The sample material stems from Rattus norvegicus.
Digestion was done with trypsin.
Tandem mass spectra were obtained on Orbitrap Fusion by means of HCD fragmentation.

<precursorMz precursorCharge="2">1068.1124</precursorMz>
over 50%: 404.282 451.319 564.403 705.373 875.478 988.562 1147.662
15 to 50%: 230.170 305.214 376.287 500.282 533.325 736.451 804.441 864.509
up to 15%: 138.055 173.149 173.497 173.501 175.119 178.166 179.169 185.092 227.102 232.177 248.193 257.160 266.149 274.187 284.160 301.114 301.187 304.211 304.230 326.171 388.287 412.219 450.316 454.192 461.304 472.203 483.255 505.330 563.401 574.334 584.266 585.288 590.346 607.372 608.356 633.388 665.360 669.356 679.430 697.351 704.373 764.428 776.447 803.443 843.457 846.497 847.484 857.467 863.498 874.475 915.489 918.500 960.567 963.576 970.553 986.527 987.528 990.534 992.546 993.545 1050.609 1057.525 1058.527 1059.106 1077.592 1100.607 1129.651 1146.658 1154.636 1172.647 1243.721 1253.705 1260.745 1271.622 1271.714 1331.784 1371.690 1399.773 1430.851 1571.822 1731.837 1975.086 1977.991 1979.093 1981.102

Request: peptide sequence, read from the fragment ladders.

For precursor m/z 1068.1124 and charge 2+: neutral mass 2134.210 Da.

y series read C-terminus first; origin at water plus a proton (19.018):
y1 451.319: +432.301 = K(+304.21)
y2 564.403: +113.084 = L/I
y3 679.430: +115.027 = D
y4 736.451: +57.021 = G
y5 864.509: +128.058 = Q
y6 963.576: +99.067 = V
y7 1050.609: +87.033 = S
y8 1147.662: +97.053 = P
y9 1260.745: +113.083 = L/I
y10 1331.784: +71.039 = A
y11 1430.851: +99.067 = V
Difference between MH+ and the last y ion: 704.37 = unidentified residues

The b-ion series, read from the N-terminus, with a start of 1.007 (one proton):
b1 404.282: +403.275 = V with the terminal +304.21
b2 533.325: +129.043 = E
b3 590.346: +57.021 = G
b4 705.373: +115.027 = D
b5 804.441: +99.068 = V
b6 875.478: +71.037 = A
b7 988.562: +113.084 = L/I
b9 1172.647: +184.085 = a gap that may be P + S (this step gives no order)
b10 1271.714: +99.067 = V
b11 1399.773: +128.059 = Q
b13 1571.822: +172.049 = a gap that may be D + G (this step gives no order)
From: last b ion; to: whole peptide (MH+ - H2O); difference: 545.38 = a gap that may be K(+304.21) + L/I (this step gives no order)

The match is the peptide (tmtpro)-VEGDVALPSVQGDLK(tmtpro). Its calculated mass is 2134.213 Da. Caveat: nothing in these steps tells L from I.

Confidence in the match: secure
Identified fragments:
ion	m/z
y1 +K(tmtpro)	451.319
y2 +L	564.403
y3 +D	679.430
y4 +G	736.451
y5 +Q	864.509
y6 +V	963.576
y7 +S	1050.609
y8 +P	1147.662
y8^2	574.334
y9 +L	1260.745
y10 +A	1331.784
y11 +V	1430.851
b1 +(tmtpro)-V	404.282
b2 +E	533.325
b3 +G	590.346
b4 +D	705.373
b5 +V	804.441
b6 +A	875.478
b7 +L	988.562
b9 +PS	1172.647
b10 +V	1271.714
b11 +Q	1399.773
b13 +GD	1571.822
y5-18	846.497
y5-17	847.484
y8-18	1129.651
y9-17	1243.721
b6-18	857.467
b7-18	970.553
b9-18	1154.636
b10-18	1253.705
a1	376.287
a2	505.330
a5	776.447
a7	960.567
p-18^2	1059.106
PS internal	185.092
PSV-18 internal	266.149
PSV internal	284.160
QGD internal	301.114
PSVQ internal	412.219
PSVQGD internal	584.266
intact tag	305.214
Probably co-isolated: (tmtpro)-VTC(cam)VVVDISQNDPEVR [z=2] - y1 175.119, y2 274.187, y4 500.282, b3 665.360, b4 764.428, b5 863.498, y9 1057.525, b7 1077.592, y11 1271.622